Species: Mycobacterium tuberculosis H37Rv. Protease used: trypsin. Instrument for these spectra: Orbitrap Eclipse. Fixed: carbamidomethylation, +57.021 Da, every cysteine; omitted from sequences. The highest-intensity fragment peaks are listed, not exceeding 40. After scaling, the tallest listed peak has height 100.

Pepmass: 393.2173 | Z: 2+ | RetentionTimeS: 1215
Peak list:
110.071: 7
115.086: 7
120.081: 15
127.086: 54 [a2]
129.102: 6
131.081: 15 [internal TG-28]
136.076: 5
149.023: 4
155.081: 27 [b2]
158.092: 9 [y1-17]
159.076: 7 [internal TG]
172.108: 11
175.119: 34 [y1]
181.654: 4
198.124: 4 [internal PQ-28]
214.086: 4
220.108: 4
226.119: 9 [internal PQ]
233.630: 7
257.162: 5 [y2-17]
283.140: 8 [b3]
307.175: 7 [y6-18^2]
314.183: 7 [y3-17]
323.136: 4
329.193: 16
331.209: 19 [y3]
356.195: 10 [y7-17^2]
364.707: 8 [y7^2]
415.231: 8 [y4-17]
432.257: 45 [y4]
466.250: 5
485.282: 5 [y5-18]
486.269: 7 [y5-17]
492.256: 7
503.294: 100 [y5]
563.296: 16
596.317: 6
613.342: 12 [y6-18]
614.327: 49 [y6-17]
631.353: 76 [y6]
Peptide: GPQATGVR
Estimated probability: 0.99
Elemental formula: C32H56N12O11 | Precursor error: +1.1 ppm | Intensity explained: 80% | Bond coverage: 6 of 7 | Precursor neutral mass: 784.420 Da